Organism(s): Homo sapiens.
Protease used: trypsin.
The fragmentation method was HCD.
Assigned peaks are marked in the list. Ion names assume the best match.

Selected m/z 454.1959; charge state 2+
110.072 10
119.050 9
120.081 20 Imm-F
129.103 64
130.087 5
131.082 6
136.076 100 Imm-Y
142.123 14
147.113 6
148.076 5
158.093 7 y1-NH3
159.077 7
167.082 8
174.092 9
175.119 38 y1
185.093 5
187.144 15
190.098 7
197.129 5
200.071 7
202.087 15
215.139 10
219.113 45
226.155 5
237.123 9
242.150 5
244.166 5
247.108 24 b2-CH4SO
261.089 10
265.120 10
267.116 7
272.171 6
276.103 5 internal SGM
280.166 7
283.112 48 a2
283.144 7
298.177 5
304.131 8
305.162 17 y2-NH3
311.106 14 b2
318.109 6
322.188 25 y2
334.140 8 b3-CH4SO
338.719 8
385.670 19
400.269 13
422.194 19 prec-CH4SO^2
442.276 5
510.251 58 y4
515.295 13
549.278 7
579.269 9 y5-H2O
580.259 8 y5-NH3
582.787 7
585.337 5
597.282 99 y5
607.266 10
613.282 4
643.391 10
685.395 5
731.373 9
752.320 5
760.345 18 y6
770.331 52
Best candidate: M(+15.99)YSGMFR - 0.99
PTMs: oxidation on M1
Elemental formula: C39H58N10O11S2
Calculated mass: 906.3728 Da
Mass error: +4.9 ppm
Cleavages seen: 5 of 6
Species: Homo sapiens